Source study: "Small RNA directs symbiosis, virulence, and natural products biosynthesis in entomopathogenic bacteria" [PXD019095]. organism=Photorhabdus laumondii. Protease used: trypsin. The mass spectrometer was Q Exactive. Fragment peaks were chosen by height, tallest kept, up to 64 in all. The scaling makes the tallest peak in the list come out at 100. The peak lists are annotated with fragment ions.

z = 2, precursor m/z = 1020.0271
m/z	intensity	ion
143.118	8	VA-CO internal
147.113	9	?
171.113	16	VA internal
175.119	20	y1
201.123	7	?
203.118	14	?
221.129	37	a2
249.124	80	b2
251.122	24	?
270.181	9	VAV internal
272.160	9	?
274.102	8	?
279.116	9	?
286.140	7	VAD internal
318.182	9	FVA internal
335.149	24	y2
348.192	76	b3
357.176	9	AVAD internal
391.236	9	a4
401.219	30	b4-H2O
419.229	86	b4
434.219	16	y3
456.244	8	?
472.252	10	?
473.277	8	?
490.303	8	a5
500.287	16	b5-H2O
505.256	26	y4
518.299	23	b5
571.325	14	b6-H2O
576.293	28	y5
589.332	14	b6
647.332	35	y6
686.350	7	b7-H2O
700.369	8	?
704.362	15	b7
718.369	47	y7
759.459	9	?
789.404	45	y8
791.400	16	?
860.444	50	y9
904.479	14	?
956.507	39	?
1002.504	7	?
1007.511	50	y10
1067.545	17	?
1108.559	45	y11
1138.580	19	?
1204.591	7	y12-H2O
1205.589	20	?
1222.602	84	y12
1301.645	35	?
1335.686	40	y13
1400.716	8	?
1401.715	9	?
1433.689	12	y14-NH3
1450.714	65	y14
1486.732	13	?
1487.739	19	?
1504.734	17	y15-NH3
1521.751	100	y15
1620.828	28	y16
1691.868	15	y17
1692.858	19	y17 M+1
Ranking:
#1 TFVAVADLNTFAAAAAAVC[Carbamidomethyl]R (prob. 0.99)
Mods: carbamidomethylation on C19; Formula: C90H143N25O27S; Explained intensity: 79%; Cleavages seen: 18 of 19; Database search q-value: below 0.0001; Protein: Transcriptional regulator LrhA (lrhA, A0A6L9JNX2); Residues: 18-37; Measured neutral mass: 2038.040 Da; Stretches of unproven order: T1-F2